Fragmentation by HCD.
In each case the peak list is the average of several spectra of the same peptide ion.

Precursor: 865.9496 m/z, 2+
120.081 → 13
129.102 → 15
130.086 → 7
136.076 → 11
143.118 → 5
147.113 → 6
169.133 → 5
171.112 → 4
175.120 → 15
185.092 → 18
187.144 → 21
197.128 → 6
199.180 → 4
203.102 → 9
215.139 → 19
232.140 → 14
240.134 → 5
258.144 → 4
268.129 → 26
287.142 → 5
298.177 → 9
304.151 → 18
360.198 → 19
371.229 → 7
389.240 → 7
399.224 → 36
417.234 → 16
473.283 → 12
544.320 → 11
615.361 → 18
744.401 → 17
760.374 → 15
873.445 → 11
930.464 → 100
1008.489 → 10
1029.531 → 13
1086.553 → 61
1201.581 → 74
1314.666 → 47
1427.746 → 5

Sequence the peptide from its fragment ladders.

Neutral precursor mass: 1729.885 Da, from m/z 865.9496 at charge 2+.

y series | from C-terminus | start H2O + H+ (19.018):
y1 175.120: +156.102 = R
y2 232.140: +57.020 = G
y3 360.198: +128.058 = Q
y4 473.283: +113.085 = L/I
y5 544.320: +71.037 = A
y6 615.361: +71.041 = A
y7 744.401: +129.040 = E
y8 873.445: +129.044 = E
y9 930.464: +57.019 = G
y10 1029.531: +99.067 = V
y11 1086.553: +57.022 = G
y12 1201.581: +115.028 = D
y13 1314.666: +113.085 = L/I
y14 1427.746: +113.080 = L/I
Between the last y ion and the whole peptide (MH+): 303.15 = a gap that fits M(+15.99) + R (order open)

b ions read from the N-terminal end; the starting point is a proton (1.007):
b2 203.102: +202.095 = a gap that fits A + M, or C + V, or T + T (order open)
b3 304.151: +101.049 = T
b4 417.234: +113.083 = L/I

Partial sequence: {202.095}TLLDGVGEEAALQGR. I and L are not distinguished.

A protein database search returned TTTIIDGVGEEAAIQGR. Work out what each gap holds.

TT accounts for the 202.095 gap (calc. 202.095).
Its calculated mass is 1729.885 Da, and the precursor gives 1729.885.

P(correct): 0.99
Peaks accounted for: 175.120 y1 | 185.092 b2-18 | 187.144 internal-TI-28 | 197.128 internal-TI-18 | 203.102 b2 | 215.139 internal-TI | 232.140 y2 | 304.151 b3 | 360.198 y3 | 389.240 a4 | 399.224 b4-18 | 417.234 b4 | 473.283 y4 | 544.320 y5 | 615.361 y6 | 744.401 y7 | 873.445 y8 | 930.464 y9 | 1029.531 y10 | 1086.553 y11 | 1201.581 y12 | 1314.666 y13 | 1427.746 y14